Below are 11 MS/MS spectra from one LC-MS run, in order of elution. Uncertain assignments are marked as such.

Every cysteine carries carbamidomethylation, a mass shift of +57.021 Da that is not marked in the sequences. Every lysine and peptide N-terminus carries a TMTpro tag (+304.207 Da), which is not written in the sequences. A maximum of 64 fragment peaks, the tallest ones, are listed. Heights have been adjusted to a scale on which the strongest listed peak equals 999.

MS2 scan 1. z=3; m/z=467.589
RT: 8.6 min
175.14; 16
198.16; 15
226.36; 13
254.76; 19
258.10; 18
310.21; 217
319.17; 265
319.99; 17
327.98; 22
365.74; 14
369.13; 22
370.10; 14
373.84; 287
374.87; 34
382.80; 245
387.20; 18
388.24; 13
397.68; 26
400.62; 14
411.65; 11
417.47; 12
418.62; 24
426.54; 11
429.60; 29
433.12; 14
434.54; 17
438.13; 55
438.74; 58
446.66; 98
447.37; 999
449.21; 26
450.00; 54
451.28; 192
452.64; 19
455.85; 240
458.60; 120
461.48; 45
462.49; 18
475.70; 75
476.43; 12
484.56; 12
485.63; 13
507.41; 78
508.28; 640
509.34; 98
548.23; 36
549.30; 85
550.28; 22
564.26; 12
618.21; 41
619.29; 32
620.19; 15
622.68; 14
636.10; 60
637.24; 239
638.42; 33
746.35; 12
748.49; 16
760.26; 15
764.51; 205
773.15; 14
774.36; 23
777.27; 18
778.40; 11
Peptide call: DESQEGK
Chance of being right: 95%
Competing matches: nothing close
Chemical formula: C46[13C]14H99N11[15N]4O22 | Share of listed intensity explained: 64% | Protein: Succinate dehydrogenase [ubiquinone] iron-sulfur subunit, mitochondrial (Sdhb, Q9CQA3) | Measured neutral mass: 1399.745 Da
Ion assignments: [(451.28, "y1"), (508.28, "y2"), (637.24, "y3"), (549.30, "b2"), (636.10, "b3"), (764.51, "b4"), (382.80, "b4++"), (447.37, "b5++"), (475.70, "b6++"), (618.21, "b3-H2O"), (373.84, "b4-H2O++"), (438.13, "b5-H2O++"), (509.34, "y2 isotope"), (550.28, "b2 isotope"), (638.42, "y3 isotope")]

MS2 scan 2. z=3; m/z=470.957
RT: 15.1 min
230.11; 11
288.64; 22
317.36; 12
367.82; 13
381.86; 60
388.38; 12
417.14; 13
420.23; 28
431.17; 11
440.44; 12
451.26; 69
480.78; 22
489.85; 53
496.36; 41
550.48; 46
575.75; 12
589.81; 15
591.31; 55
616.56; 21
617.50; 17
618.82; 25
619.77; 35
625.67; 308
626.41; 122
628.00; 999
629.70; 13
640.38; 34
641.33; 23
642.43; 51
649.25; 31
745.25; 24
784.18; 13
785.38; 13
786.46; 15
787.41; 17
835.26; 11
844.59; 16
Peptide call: DRGEVVK
Chance of being right: 90%
Competing matches: nothing close
Chemical formula: C49[13C]14H109N13[15N]4O18 | Share of listed intensity explained: 14% | Protein: Acyl-coenzyme A synthetase ACSM1, mitochondrial (Acsm1, Q91VA0) | Measured neutral mass: 1409.849 Da
Ion assignments: [(451.26, "y1"), (550.48, "y2"), (649.25, "y3"), (496.36, "y6++"), (420.23, "b1"), (288.64, "b2++"), (381.86, "b4++"), (480.78, "b6++")]

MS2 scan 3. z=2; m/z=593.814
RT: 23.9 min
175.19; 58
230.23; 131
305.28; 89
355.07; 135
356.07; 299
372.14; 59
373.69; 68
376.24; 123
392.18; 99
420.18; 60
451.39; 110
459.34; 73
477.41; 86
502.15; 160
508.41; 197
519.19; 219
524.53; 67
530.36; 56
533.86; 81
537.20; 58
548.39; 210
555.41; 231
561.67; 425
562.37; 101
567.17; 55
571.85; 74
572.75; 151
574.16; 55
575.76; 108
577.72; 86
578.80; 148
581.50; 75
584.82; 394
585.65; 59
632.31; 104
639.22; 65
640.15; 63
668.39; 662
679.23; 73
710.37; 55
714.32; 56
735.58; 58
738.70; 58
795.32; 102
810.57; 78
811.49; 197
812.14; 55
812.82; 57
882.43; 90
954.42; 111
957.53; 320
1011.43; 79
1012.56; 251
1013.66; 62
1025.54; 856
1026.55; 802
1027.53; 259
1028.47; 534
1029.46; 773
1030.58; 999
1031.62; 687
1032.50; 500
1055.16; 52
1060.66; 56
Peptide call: SYIPSCR
Chance of being right: 85%
Competing matches: nothing close
Chemical formula: C45[13C]7H84N12[15N]2O15S | Share of listed intensity explained: 19% | Protein: Acyl-coenzyme A synthetase ACSM1, mitochondrial (Acsm1, Q91VA0) | Measured neutral mass: 1185.613 Da
Ion assignments: [(175.19, "y1"), (519.19, "y4"), (632.31, "y5"), (795.32, "y6"), (392.18, "b1"), (555.41, "b2"), (668.39, "b3"), (1012.56, "b6"), (502.15, "y4-NH3"), (537.20, "b2-H2O"), (584.82, "precursor-H2O++"), (1013.66, "b6 isotope")]

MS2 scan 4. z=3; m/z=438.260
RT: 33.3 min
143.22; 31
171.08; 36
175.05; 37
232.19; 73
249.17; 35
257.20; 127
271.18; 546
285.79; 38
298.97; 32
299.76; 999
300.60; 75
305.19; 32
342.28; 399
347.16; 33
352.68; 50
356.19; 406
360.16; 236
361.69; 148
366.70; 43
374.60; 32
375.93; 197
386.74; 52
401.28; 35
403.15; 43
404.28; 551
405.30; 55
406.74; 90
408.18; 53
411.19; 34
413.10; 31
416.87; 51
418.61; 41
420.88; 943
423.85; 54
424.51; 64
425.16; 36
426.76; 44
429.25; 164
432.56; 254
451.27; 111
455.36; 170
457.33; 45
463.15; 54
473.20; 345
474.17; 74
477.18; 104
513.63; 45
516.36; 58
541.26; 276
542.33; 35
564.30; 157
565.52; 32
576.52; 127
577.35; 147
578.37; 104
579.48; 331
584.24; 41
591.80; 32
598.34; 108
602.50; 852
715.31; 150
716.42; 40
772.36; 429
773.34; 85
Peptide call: VHGLEIQGR
Chance of being right: 99%
Competing matches: nothing close
Chemical formula: C51[13C]7H98N16[15N]2O16 | Share of listed intensity explained: 58% | Protein: Mitochondrial amidoxime-reducing component 1 (Mtarc1, Q9CW42) | Measured neutral mass: 1311.758 Da
Ion assignments: [(175.05, "y1"), (232.19, "y2"), (360.16, "y3"), (473.20, "y4"), (715.31, "y6"), (772.36, "y7"), (386.74, "y7++"), (455.36, "y8++"), (404.28, "b1"), (271.18, "b2++"), (598.34, "b3"), (299.76, "b3++"), (356.19, "b4++"), (420.88, "b5++"), (477.18, "b6++"), (541.26, "b2 or b7++"), (432.56, "precursor-H2O+++"), (405.30, "b1 isotope"), (474.17, "y4 isotope"), (716.42, "y6 isotope"), (773.34, "y7 isotope")]

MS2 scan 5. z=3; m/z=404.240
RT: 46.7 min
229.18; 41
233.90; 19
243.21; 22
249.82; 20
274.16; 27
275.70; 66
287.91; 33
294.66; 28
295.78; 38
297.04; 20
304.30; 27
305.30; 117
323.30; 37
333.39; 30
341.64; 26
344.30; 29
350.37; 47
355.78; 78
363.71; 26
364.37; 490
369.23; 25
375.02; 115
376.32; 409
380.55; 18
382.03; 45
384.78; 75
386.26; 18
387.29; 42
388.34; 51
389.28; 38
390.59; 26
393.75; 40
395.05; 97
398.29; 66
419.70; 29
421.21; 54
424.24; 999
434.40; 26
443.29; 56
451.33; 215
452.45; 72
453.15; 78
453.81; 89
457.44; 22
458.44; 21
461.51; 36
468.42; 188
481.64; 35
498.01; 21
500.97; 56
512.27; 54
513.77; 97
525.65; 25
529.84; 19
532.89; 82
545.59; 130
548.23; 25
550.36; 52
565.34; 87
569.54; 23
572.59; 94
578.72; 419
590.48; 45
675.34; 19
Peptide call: none found
Measured neutral mass: 1209.698 Da

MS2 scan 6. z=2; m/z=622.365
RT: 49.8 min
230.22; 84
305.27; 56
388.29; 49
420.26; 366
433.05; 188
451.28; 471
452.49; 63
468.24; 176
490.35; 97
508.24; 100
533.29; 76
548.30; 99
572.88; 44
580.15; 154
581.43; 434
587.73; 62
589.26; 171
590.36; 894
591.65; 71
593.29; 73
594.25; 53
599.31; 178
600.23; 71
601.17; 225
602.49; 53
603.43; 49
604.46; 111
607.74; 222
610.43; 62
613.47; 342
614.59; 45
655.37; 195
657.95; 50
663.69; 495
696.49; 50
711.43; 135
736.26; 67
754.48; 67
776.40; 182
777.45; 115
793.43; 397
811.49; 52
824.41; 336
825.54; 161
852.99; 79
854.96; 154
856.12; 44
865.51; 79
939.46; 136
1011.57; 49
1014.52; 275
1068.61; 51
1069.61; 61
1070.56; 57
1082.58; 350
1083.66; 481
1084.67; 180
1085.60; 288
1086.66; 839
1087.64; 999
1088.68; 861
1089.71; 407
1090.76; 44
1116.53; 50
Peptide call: QRFGIYR
Chance of being right: 65%
Competing matches: nothing close
Measured neutral mass: 1242.715 Da
Ion assignments: [(451.28, "y3"), (508.24, "y4"), (655.37, "y5"), (811.49, "y6"), (589.26, "b2"), (793.43, "b4"), (1069.61, "b6"), (776.40, "b4-NH3"), (613.47, "precursor-H2O++"), (777.45, "b4-NH3 isotope")]

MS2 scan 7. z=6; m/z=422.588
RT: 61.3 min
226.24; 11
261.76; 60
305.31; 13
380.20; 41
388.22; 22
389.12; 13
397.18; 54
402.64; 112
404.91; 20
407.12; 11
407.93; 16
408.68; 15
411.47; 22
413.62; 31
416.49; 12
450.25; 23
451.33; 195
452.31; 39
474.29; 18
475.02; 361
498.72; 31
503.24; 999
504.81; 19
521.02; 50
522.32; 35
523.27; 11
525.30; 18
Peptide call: not identified
Measured neutral mass: 2529.484 Da

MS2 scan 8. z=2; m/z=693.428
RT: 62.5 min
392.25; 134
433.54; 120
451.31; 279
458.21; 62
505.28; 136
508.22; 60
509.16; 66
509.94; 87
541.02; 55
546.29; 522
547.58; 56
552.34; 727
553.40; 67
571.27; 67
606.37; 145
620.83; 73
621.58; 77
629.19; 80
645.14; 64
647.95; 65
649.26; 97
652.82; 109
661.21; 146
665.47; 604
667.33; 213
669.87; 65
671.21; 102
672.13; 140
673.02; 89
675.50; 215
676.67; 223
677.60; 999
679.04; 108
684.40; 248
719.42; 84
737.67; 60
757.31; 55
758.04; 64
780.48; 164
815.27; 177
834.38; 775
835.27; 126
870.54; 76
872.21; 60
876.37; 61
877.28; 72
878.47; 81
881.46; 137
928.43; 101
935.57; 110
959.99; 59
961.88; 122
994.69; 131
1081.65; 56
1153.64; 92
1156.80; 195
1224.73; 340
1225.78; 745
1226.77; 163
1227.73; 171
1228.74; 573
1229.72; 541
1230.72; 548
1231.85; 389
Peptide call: SLTLDTK
Chance of being right: 90%
Competing matches: nothing close
Chemical formula: C49[13C]14H110N10[15N]4O19 | Share of listed intensity explained: 28% | Protein: Leukotriene A-4 hydrolase (Lta4h, P24527) | Measured neutral mass: 1384.841 Da
Ion assignments: [(451.31, "y1"), (552.34, "y2"), (667.33, "y3"), (780.48, "y4"), (881.46, "y5"), (994.69, "y6"), (392.25, "b1"), (505.28, "b2"), (606.37, "b3"), (719.42, "b4"), (834.38, "b5"), (935.57, "b6"), (684.40, "precursor-H2O++"), (553.40, "y2 isotope"), (835.27, "b5 isotope")]

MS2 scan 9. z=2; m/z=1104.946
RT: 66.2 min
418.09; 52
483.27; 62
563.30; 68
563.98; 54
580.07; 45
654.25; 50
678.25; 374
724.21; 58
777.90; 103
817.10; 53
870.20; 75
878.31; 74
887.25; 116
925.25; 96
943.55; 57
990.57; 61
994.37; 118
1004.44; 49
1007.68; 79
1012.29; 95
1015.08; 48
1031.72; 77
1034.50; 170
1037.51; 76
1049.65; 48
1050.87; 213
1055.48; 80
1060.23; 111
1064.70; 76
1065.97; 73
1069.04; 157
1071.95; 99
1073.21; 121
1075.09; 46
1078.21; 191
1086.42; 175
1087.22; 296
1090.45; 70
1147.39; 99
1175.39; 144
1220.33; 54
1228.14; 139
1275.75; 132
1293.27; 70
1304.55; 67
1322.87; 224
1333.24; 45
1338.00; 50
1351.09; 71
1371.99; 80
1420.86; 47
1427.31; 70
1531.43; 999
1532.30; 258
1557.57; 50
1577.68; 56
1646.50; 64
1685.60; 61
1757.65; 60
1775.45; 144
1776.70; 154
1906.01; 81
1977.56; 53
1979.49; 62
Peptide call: EEDSCSYFYCMEER
Chance of being right: 99%
Competing matches: nothing close
Chemical formula: C86[13C]7H134N20[15N]2O34S3 | Share of listed intensity explained: 43% | Protein: Murinoglobulin-1 (Mug1, P28665) | Measured neutral mass: 2207.877 Da
Ion assignments: [(563.98, "y4"), (724.21, "y5"), (887.25, "y6"), (1034.50, "y7"), (1531.43, "y11"), (1646.50, "y12"), (1775.45, "y13"), (563.30, "b2"), (678.25, "b3"), (925.25, "b5"), (1012.29, "b6"), (1175.39, "b7"), (870.20, "y6-NH3"), (1427.31, "y10-NH3"), (1757.65, "y13-H2O"), (994.37, "b6-H2O"), (1304.55, "b8-H2O"), (1147.39, "a7"), (1532.30, "y11 isotope")]

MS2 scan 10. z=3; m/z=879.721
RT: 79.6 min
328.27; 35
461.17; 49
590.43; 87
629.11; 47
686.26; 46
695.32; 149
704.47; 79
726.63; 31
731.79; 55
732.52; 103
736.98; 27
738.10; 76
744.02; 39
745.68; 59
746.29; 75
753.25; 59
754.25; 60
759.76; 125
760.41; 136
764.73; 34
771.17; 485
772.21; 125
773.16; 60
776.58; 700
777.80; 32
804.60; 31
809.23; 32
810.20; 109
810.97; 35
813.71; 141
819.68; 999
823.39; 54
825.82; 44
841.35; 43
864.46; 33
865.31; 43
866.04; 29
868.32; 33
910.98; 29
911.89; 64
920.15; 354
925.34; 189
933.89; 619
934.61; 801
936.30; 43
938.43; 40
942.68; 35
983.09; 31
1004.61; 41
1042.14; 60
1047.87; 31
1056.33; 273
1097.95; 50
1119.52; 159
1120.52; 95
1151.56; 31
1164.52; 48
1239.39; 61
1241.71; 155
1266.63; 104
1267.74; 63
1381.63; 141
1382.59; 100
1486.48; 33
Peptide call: YNTASYFDDHPNHPFTDEY
Chance of being right: 99%
Competing matches: nothing close
Chemical formula: C114[13C]7H158N26[15N]2O39 | Share of listed intensity explained: 56% | Protein: 3-alpha-hydroxysteroid dehydrogenase type 1 (Akr1c14, Q91WT7) | Measured neutral mass: 2636.141 Da
Ion assignments: [(771.17, "y6"), (1119.52, "y9"), (1486.48, "y12"), (744.02, "y12++"), (942.68, "y15++"), (841.35, "b5"), (1004.61, "b6"), (1151.56, "b7"), (1266.63, "b8"), (1381.63, "b9"), (759.76, "b10++"), (933.89, "b13++"), (1056.33, "b15++"), (776.58, "b17+++"), (819.68, "b18+++"), (753.25, "y6-H2O"), (823.39, "b5-H2O"), (925.34, "b13-H2O++ or b13-NH3++"), (772.21, "y6 isotope"), (1120.52, "y9 isotope"), (1267.74, "b8 isotope"), (1382.59, "b9 isotope")]

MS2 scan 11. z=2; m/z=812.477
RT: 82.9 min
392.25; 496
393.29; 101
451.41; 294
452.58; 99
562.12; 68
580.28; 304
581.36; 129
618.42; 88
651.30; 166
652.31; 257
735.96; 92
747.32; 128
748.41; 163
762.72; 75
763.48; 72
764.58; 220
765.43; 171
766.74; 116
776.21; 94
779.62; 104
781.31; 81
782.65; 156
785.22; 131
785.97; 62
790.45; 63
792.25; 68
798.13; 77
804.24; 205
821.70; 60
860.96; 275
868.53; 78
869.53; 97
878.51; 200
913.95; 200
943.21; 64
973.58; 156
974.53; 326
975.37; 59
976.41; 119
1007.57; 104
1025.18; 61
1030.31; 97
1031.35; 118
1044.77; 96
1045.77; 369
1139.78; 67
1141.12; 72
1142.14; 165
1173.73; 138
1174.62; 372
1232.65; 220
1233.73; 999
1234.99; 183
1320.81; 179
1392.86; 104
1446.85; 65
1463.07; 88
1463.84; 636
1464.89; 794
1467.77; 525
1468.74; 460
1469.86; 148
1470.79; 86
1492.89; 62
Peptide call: unknown
Measured neutral mass: 1622.939 Da

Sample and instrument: The origin of the sample is Mus musculus. Sample details: material: liver; mixed channels: liver from 8 mouse strains (129S1/SvImJ, A/J, C57BL/6J, CAST/EiJ, NOD/ShiLtJ, NZO/HlLtJ, PWK/PhJ, WSB/EiJ). Digestion enzyme: trypsin. The instrument was Orbitrap Eclipse, and the fragmentation method was CID. Fragment masses are of low resolution, good to about 0.5 m/z.